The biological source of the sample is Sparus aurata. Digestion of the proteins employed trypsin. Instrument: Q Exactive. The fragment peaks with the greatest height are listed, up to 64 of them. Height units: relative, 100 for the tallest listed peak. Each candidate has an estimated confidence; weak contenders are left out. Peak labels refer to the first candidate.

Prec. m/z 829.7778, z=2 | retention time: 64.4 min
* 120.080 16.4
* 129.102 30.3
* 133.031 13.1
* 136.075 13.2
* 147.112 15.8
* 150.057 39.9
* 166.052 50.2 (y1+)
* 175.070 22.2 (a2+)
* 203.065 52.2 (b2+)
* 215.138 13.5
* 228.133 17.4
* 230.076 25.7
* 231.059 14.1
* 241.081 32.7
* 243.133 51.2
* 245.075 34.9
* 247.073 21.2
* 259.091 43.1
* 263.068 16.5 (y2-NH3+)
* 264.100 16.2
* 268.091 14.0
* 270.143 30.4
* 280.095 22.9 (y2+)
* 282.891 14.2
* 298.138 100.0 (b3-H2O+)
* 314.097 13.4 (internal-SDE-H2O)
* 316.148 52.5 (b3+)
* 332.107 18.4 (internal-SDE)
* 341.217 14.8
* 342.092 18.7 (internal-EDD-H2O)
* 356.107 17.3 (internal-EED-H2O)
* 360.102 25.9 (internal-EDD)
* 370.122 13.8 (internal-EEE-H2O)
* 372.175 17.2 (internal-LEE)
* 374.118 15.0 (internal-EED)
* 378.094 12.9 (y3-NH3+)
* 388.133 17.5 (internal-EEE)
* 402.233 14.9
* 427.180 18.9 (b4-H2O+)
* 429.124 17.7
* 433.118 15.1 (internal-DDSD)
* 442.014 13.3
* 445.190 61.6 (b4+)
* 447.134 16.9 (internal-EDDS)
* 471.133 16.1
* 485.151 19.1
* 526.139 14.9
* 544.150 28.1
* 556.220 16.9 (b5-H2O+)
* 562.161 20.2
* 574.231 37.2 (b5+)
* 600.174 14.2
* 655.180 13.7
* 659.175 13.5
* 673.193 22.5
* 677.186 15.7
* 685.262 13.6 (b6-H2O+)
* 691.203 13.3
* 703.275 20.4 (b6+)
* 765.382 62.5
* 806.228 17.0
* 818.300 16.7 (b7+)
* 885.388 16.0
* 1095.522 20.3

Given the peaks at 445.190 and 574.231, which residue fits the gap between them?
The interval measures 129.041 and matches glutamate (E), residue mass 129.043.

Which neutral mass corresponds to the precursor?
Applying (m/z − 1.00728) × 2 yields 1657.541 Da.

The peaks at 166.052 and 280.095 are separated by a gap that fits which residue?
Spacing 114.043 -> asparagine (N), residue mass 114.043.

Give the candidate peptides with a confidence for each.
DSLEEEDDSDEDNM[+15.9949]
Chance of being right: 99%

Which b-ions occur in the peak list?
b2, b3, b4, b5, b6 and b7.